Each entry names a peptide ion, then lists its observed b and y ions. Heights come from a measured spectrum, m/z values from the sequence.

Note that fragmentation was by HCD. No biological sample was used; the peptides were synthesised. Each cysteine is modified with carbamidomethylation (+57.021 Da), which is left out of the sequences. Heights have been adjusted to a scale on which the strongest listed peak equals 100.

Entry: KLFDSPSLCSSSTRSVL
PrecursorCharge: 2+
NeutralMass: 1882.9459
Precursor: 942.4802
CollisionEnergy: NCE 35
msms:
  231.170: 4  # y2
  242.186: 23  # b2
  389.255: 31  # b3
  474.303: 6  # y4
  504.282: 38  # b4
  555.285: 3  # y10 2+
  575.351: 8  # y5
  591.314: 23  # b5
  647.327: 14  # y12 2+
  662.383: 13  # y6
  749.415: 16  # y7
  783.883: 4  # b14 2+
  827.399: 6  # b15 2+
  836.447: 36  # y8
  876.933: 9  # b16 2+
  888.483: 3  # b8
  996.478: 57  # y9
  1109.562: 22  # y10
  1135.545: 3  # b10
  1196.594: 22  # y11
  1293.647: 100  # y12
  1380.679: 58  # y13
  1495.706: 19  # y14
  1642.774: 4  # y15

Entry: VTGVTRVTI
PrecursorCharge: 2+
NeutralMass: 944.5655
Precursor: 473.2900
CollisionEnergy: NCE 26
msms:
  132.102: 4  # y1
  201.123: 32  # b2
  233.150: 6  # y2
  258.145: 4  # b3
  357.213: 2  # b4
  407.743: 1  # b8 2+
  423.756: 11  # y8 2+
  488.319: 2  # y4
  589.367: 23  # y5
  614.362: 4  # b6
  688.435: 7  # y6
  713.430: 5  # b7
  745.457: 100  # y7
  814.478: 3  # b8
  846.504: 33  # y8

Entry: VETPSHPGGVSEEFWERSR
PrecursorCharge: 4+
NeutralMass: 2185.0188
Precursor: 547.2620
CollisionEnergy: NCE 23
msms:
  229.118: 25  # b2
  330.166: 5  # b3
  512.579: 12  # y13 3+
  558.266: 3  # y14 3+
  587.276: 4  # y15 3+
  619.627: 36  # y16 3+
  651.310: 1  # b6
  653.310: 100  # y17 3+
  691.328: 3  # y11 2+
  696.324: 20  # y18 3+
  719.839: 2  # y12 2+
  768.365: 12  # y13 2+
  928.937: 2  # y16 2+

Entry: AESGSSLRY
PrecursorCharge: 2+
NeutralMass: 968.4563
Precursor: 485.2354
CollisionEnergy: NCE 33
msms:
  182.081: 14  # y1
  201.087: 31  # b2
  288.119: 2  # b3
  338.182: 3  # y2
  451.266: 4  # y3
  538.298: 13  # y4
  625.330: 17  # y5
  682.352: 23  # y6
  769.384: 100  # y7
  788.390: 2  # b8
  898.427: 4  # y8

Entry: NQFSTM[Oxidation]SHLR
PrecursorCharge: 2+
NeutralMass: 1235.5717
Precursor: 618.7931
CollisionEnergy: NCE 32
msms:
  175.119: 24  # y1
  243.109: 87  # b2
  288.203: 20  # y2
  380.692: 3  # y6 2+
  390.177: 17  # b3
  425.262: 12  # y3
  497.742: 11  # y8 2+
  512.294: 22  # y4
  659.329: 11  # y5
  760.377: 21  # y6
  847.409: 76  # y7
  994.477: 100  # y8

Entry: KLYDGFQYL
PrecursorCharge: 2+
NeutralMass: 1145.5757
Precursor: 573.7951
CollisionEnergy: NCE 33
msms:
  132.102: 71  # y1
  242.186: 8  # b2
  295.165: 85  # y2
  362.687: 4  # b6 2+
  405.250: 12  # b3
  520.277: 24  # b4
  577.298: 49  # b5
  724.366: 72  # b6
  852.425: 100  # b7
  1015.488: 25  # b8

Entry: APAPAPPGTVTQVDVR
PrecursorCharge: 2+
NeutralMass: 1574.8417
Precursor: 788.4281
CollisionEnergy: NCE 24
msms:
  169.097: 9  # b2
  175.119: 1  # y1
  240.134: 12  # b3
  274.187: 26  # y2
  337.187: 8  # b4
  389.214: 2  # y3
  408.224: 26  # b5
  505.277: 3  # b6
  536.293: 1  # y10 2+
  584.820: 100  # y11 2+
  620.338: 3  # y12 2+
  668.865: 59  # y13 2+
  704.383: 19  # y14 2+
  717.389: 2  # y6
  752.910: 8  # y15 2+
  816.457: 2  # y7
  1071.579: 8  # y10
  1168.632: 31  # y11
  1239.669: 3  # y12
  1302.669: 9  # b14
  1336.722: 6  # y13
  1407.759: 5  # y14

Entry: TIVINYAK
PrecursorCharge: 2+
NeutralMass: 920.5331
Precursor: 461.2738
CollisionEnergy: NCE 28
msms:
  147.113: 1  # y1
  215.139: 30  # b2
  218.150: 3  # y2
  314.207: 5  # b3
  354.208: 2  # y6 2+
  381.213: 5  # y3
  495.256: 12  # y4
  608.340: 30  # y5
  707.409: 100  # y6
  820.493: 3  # y7

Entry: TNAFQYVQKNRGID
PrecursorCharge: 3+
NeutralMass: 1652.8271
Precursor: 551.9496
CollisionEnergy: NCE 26
msms:
  134.045: 1  # y1
  216.098: 30  # b2
  287.135: 10  # b3
  351.698: 1  # y6 2+
  415.728: 2  # y7 2+
  465.262: 3  # y8 2+
  546.793: 16  # y9 2+
  574.294: 3  # y5
  610.823: 42  # y10 2+
  675.849: 1  # b11 2+
  684.357: 46  # y11 2+
  702.389: 2  # y6
  719.875: 100  # y12 2+
  776.897: 18  # y13 2+
  830.448: 3  # y7
  929.516: 2  # y8
  1092.580: 1  # y9

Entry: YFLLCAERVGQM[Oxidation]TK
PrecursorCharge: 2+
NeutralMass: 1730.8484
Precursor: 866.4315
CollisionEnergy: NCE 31
msms:
  147.113: 17  # y1
  248.160: 16  # y2
  311.139: 100  # b2
  395.196: 6  # y3
  424.223: 58  # b3
  537.307: 4  # b4
  580.276: 10  # y5
  598.282: 5  # y10 2+
  654.824: 22  # y11 2+
  669.337: 5  # b11 2+
  711.366: 40  # y12 2+
  768.375: 4  # b6
  784.900: 10  # y13 2+
  835.445: 11  # y7
  964.488: 11  # y8
  1035.525: 22  # y9
  1053.519: 22  # b8
  1152.587: 15  # b9
  1195.556: 46  # y10
  1209.609: 6  # b10
  1308.640: 27  # y11
  1337.667: 14  # b11
  1421.724: 16  # y12

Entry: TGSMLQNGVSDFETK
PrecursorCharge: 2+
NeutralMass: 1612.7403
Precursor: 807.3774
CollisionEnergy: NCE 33
msms:
  147.113: 18  # y1
  159.076: 22  # b2
  246.108: 96  # b3
  248.160: 55  # y2
  377.149: 34  # b4
  377.203: 18  # y3
  490.233: 28  # b5
  524.271: 53  # y4
  562.765: 3  # y10 2+
  618.292: 10  # b6
  619.307: 5  # y11 2+
  639.298: 24  # y5
  684.827: 2  # y12 2+
  726.330: 86  # y6
  728.343: 1  # y13 2+
  732.334: 5  # b7
  789.356: 5  # b8
  825.399: 18  # y7
  882.420: 80  # y8
  888.424: 3  # b9
  996.463: 100  # y9
  1090.483: 11  # b11
  1124.522: 52  # y10
  1237.606: 45  # y11
  1368.646: 6  # y12
  1455.678: 2  # y13

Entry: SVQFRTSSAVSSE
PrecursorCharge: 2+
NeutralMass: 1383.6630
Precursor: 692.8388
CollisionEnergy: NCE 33
msms:
  148.060: 86  # y1
  187.108: 22  # b2
  235.092: 100  # y2
  315.166: 10  # b3
  322.124: 36  # y3
  421.193: 3  # y4
  447.227: 4  # b8 2+
  482.746: 10  # b9 2+
  532.280: 2  # b10 2+
  575.796: 3  # b11 2+
  618.336: 11  # b5
  719.383: 5  # b6
  806.416: 10  # b7
  893.448: 16  # b8
  923.443: 6  # y9
  964.485: 99  # b9
  1063.553: 83  # b10
  1070.511: 14  # y10
  1150.585: 35  # b11
  1198.570: 15  # y11
  1237.617: 5  # b12

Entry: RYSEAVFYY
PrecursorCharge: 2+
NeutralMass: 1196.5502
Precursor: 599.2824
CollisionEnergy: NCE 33
msms:
  182.081: 34  # y1
  345.145: 34  # y2
  536.246: 7  # b4
  607.283: 27  # b5
  706.352: 82  # b6
  853.420: 100  # b7
  1016.484: 17  # b8

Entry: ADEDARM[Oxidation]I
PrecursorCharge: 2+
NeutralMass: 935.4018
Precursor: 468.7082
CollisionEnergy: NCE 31
msms:
  132.102: 6  # y1
  187.071: 84  # b2
  279.137: 8  # y2
  316.114: 8  # b3
  329.643: 3  # b6 2+
  431.141: 5  # b4
  435.238: 19  # y3
  506.276: 86  # y4
  621.302: 100  # y5
  658.279: 8  # b6
  750.345: 80  # y6
  805.315: 5  # b7
  865.372: 38  # y7